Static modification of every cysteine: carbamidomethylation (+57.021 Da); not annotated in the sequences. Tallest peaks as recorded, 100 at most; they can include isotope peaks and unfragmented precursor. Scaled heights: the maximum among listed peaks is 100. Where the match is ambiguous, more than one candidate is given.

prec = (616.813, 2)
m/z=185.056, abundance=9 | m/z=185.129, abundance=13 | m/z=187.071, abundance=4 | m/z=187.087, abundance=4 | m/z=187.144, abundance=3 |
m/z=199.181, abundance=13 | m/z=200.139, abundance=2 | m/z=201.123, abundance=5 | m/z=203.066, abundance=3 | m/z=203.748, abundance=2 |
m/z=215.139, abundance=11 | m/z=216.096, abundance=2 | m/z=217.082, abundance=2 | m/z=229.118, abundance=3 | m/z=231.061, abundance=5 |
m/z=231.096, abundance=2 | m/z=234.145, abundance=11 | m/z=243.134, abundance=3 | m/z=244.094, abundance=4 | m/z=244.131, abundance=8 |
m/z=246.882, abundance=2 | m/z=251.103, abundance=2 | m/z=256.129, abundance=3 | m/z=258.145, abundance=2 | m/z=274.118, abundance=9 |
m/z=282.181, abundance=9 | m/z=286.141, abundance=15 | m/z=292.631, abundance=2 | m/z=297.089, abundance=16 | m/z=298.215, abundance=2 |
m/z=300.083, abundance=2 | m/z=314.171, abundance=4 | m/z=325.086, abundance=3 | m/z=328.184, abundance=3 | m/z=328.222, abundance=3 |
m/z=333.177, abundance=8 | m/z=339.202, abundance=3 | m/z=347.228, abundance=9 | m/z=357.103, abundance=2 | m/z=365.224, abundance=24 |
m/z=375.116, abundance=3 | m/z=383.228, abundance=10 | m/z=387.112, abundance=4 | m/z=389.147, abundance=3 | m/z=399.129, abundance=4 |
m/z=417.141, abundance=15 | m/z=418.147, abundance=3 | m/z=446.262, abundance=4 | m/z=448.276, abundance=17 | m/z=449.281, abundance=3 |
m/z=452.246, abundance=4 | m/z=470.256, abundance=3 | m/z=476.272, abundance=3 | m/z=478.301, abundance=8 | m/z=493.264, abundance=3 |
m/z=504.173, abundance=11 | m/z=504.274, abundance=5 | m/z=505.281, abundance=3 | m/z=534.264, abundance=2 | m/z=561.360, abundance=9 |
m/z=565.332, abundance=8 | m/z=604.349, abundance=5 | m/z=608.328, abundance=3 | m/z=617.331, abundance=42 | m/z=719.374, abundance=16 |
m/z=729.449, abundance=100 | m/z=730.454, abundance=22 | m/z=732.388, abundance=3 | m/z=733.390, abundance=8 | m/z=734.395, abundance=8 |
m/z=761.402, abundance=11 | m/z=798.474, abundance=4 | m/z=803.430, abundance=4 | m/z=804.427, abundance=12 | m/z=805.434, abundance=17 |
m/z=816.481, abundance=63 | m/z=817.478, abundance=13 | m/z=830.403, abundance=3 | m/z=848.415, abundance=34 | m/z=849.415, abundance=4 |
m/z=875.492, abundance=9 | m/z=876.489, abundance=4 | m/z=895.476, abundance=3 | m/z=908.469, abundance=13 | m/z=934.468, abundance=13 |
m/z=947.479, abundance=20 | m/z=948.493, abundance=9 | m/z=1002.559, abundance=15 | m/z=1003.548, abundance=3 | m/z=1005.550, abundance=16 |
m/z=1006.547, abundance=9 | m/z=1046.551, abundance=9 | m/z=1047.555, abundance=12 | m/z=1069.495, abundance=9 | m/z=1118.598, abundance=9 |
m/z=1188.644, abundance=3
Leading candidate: DN(deam)WSPALTISK (confidence 99%)
PTMs: deamidation on N2; Elemental formula: C55H85N13O19; Theoretical neutral mass: 1231.6085 Da; Explained intensity: 41%; Bonds covered: 7 of 10; Neutral mass: 1231.611 Da
Assigned peaks: a2 203.066, b2 231.061, y2 234.145, int(SPA) 256.129, int(PAL) 282.181, int(LTI) 328.222, y3 347.228, y7²⁺ 365.224, int(PALT) 383.228, a3 389.147, b3-H2O 399.129, b3 417.141, b3 isotope 418.147, y4 448.276, y4 isotope 449.281, b4 504.173, y5 561.360, y7 729.449, y7 isotope 730.454, y8-H2O 798.474, y8 816.481, y8 isotope 817.478, y9 1002.559

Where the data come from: Sample organism: Homo sapiens. Sample details: run type: fraction series; material: cell lysate tryptic digest; method: 2D SCX-RP UHPLC-MS/MS, long gradients; fraction: SCX 10 mM salt step. Digestion protease: trypsin. Fragmentation technique: HCD.